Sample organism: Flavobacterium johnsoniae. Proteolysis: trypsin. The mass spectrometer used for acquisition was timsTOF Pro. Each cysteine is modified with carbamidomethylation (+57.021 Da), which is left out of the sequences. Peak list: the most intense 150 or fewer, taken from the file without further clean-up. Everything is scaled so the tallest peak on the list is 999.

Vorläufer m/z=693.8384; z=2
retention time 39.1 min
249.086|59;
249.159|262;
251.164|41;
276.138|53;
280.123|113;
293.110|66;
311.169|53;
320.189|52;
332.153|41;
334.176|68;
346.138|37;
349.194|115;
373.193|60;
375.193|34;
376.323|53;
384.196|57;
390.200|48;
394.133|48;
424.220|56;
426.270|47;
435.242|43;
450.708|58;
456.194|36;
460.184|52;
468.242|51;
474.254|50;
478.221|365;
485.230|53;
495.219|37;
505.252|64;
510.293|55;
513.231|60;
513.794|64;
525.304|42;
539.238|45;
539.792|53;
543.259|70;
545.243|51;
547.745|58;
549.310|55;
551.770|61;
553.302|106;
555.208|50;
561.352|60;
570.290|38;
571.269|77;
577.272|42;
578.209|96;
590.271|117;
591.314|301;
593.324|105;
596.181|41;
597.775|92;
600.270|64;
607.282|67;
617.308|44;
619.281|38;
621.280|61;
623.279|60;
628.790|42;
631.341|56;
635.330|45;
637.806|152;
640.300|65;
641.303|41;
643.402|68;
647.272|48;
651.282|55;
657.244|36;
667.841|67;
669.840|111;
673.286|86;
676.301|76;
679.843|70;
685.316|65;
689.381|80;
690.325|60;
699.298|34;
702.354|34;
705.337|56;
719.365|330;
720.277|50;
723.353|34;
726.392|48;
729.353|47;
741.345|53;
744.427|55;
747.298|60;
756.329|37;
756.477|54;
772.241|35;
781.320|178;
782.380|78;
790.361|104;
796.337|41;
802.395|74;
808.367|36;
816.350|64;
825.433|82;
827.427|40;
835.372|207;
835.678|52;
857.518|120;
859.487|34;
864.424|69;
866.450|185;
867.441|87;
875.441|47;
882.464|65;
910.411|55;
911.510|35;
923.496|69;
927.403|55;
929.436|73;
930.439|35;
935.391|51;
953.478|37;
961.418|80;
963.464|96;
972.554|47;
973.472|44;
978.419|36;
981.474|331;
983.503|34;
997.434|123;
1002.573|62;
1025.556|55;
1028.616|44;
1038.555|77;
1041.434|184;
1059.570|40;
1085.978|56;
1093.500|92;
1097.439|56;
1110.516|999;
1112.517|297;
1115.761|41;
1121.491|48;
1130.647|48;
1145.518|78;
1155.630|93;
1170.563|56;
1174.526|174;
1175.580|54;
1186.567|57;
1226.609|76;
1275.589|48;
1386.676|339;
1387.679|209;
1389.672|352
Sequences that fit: {"LYEDFQLEAMK": 0.99}
Mods: none; Formula: C63H95N13O20S; Calculated mass: 1385.6537 Da; Precursor error: +6.2 ppm; Taxon: Flavobacterium johnsoniae; Observed mass: 1385.662 Da
Ions assigned: [(249.159, "a2+"), (349.194, "y3+"), (555.208, "int. YEDF"), (591.314, "y5+"), (628.790, "y10-NH3++"), (685.316, "parent-NH3++"), (702.354, "y6-NH3+"), (719.365, "y6+"), (866.450, "y7+"), (963.464, "y8-H2O+"), (981.474, "y8+"), (1093.500, "y9-NH3+"), (1110.516, "y9+")]